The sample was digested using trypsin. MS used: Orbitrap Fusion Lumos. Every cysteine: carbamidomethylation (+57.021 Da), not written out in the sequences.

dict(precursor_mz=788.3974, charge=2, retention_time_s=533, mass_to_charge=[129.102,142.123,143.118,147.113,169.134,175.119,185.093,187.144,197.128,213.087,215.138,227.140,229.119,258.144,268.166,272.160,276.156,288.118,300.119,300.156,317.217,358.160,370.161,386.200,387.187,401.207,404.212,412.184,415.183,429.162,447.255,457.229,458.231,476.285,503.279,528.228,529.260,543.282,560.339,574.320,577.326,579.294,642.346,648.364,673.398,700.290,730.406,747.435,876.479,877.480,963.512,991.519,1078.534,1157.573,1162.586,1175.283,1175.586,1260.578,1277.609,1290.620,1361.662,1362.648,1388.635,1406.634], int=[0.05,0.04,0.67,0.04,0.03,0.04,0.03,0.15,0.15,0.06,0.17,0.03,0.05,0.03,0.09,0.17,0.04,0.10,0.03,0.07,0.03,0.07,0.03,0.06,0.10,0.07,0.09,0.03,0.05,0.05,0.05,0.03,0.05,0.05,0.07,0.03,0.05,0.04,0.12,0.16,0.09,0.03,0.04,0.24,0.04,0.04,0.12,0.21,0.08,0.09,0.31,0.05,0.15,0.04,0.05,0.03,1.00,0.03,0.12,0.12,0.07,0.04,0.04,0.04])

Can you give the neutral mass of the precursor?
The neutral mass is 1574.780 Da, from (m/z − 1.00728) × 2.

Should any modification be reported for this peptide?
No, nothing to report.

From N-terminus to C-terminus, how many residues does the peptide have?
Number of residues: 15.

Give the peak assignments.
175.12  y1
476.29  y4
577.33  y5
648.36  y6
747.44  y7
876.48  y8
963.51  y9
1078.53  y10
1175.59  y11
1290.62  y12
1361.66  y13
215.14  b2
401.21  b4
730.41  y7-NH3
1157.57  y11-H2O
579.29  y11-H2O++
197.13  b2-H2O
268.17  b3-H2O
187.14  a2
185.09  internal-DP-CO
213.09  internal-DP
229.12  internal-EV
272.16  internal-VAT
288.12  internal-TAD
300.12  internal-PDS
300.16  internal-EVA
387.19  internal-SEVA
429.16  internal-PDSE
528.23  internal-PDSEV
877.48  y8 iso1

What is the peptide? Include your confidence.
LTADPDSEVATTSLR
Confidence in the match: 99%